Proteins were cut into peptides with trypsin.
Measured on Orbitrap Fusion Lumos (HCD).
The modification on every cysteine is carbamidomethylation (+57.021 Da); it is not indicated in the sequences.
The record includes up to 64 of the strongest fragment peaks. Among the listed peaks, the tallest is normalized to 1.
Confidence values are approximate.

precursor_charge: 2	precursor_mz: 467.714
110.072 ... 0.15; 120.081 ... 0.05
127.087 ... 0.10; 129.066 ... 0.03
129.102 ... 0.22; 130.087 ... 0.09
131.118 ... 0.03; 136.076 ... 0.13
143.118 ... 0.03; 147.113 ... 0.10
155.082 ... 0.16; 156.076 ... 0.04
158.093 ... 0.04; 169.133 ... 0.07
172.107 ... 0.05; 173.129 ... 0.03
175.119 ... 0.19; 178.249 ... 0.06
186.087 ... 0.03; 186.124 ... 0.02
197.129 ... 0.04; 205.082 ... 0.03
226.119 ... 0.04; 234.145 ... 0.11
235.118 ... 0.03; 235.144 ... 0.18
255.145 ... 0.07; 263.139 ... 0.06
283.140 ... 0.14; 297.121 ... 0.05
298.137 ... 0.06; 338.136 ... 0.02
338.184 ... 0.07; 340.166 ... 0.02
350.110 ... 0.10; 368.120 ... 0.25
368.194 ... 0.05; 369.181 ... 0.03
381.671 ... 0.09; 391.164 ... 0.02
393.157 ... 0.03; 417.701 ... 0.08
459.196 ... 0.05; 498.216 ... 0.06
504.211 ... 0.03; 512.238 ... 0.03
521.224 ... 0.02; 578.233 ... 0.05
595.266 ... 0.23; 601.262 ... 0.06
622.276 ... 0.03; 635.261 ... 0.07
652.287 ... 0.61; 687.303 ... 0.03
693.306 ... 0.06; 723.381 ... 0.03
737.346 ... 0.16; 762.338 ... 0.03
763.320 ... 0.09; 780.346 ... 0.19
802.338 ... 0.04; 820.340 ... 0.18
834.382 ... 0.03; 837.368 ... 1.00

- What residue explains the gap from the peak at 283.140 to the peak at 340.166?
  Taking the difference yields 57.026, in agreement with glycine (G), residue mass 57.021.

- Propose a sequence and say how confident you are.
  PGQGPCYR
Match confidence: 0.99

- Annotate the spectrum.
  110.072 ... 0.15 [?]; 120.081 ... 0.05 [?]
127.087 ... 0.10 [a2]; 129.066 ... 0.03 [?]
129.102 ... 0.22 [?]; 130.087 ... 0.09 [?]
131.118 ... 0.03 [?]; 136.076 ... 0.13 [Y immonium]
143.118 ... 0.03 [?]; 147.113 ... 0.10 [?]
155.082 ... 0.16 [b2]; 156.076 ... 0.04 [?]
158.093 ... 0.04 [y1-NH3]; 169.133 ... 0.07 [?]
172.107 ... 0.05 [?]; 173.129 ... 0.03 [?]
175.119 ... 0.19 [y1]; 178.249 ... 0.06 [?]
186.087 ... 0.03 [internal GQ]; 186.124 ... 0.02 [?]
197.129 ... 0.04 [?]; 205.082 ... 0.03 [?]
226.119 ... 0.04 [?]; 234.145 ... 0.11 [?]
235.118 ... 0.03 [?]; 235.144 ... 0.18 [?]
255.145 ... 0.07 [a3]; 263.139 ... 0.06 [?]
283.140 ... 0.14 [b3]; 297.121 ... 0.05 [?]
298.137 ... 0.06 [y4++]; 338.136 ... 0.02 [?]
338.184 ... 0.07 [y2]; 340.166 ... 0.02 [b4]
350.110 ... 0.10 [?]; 368.120 ... 0.25 [?]
368.194 ... 0.05 [?]; 369.181 ... 0.03 [?]
381.671 ... 0.09 [?]; 391.164 ... 0.02 [?]
393.157 ... 0.03 [?]; 417.701 ... 0.08 [?]
459.196 ... 0.05 [?]; 498.216 ... 0.06 [y3]
504.211 ... 0.03 [?]; 512.238 ... 0.03 [?]
521.224 ... 0.02 [?]; 578.233 ... 0.05 [?]
595.266 ... 0.23 [y4]; 601.262 ... 0.06 [?]
622.276 ... 0.03 [?]; 635.261 ... 0.07 [y5-NH3]
652.287 ... 0.61 [y5]; 687.303 ... 0.03 [?]
693.306 ... 0.06 [?]; 723.381 ... 0.03 [?]
737.346 ... 0.16 [?]; 762.338 ... 0.03 [?]
763.320 ... 0.09 [y6-NH3]; 780.346 ... 0.19 [y6]
802.338 ... 0.04 [?]; 820.340 ... 0.18 [y7-NH3]
834.382 ... 0.03 [?]; 837.368 ... 1.00 [y7]

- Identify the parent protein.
  UBA/THIF-type NAD/FAD binding fold protein (Moth_1970, Q2RH21), residues 165 to 172 (not unique: other genes encoding it, 1).

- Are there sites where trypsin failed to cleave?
  Zero.

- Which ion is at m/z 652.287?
  The peak at m/z 652.287 is assigned to y5, which represents the last 5 residues (GPCYR), charge 1+.

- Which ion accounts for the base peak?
  m/z 837.368: y7, the last 7 residues (GQGPCYR), charge 1+.